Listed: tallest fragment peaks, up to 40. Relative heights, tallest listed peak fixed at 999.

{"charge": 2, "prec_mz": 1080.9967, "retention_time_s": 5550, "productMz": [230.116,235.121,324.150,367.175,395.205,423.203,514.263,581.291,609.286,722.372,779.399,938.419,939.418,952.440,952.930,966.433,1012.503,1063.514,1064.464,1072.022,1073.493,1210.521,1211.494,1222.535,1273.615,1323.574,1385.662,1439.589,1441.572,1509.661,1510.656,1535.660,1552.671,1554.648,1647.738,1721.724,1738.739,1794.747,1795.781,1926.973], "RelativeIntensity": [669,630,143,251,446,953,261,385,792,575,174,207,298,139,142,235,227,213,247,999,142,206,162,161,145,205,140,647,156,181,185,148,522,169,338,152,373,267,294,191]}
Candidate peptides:
- DVAHWLGC[+57.0215]SATSTFNFHPN, probability 99%
PTMs: carbamidomethylation on C8
Theoretical neutral mass: 2159.9483 Da
Precursor error: +14.1 ppm
Backbone bonds with an ion: 10 of 18
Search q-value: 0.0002
Protein: U5 small nuclear ribonucleoprotein 200 kDa helicase (SNRNP200, O75643)
Protein positions: 1499-1517
Precursor neutral mass: 2159.979 Da
Cleavage: one end was not made by the enzyme
Order taken from the database: D1-A3, S9-A10, T11-N15, P18-N19
Annotated peaks: 423.203 (b(4)), 609.286 (b(5)), 230.116 (y(2)), 1439.589 (y(13)), 235.121 (int HP), 722.372 (b(6)), 1552.671 (y(14)), 395.205 (a(4)), 1738.739 (y(15)), 1647.738 (b(15)), 939.418 (b(8)), 367.175 (y(3)), 1064.464 (y(9)), 966.433 (b(17)^2), 938.419 (y(16)^2), 779.399 (b(7)), 1222.535 (y(11)), 1721.724 (y(15)-NH3), 1535.660 (y(14)-NH3)

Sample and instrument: Organism(s): Homo sapiens. Conditions of this sample: strain: HK-2; material: cells. Peptides were produced with trypsin as the protease. Fragment spectra were generated by HCD and measured on Q Exactive.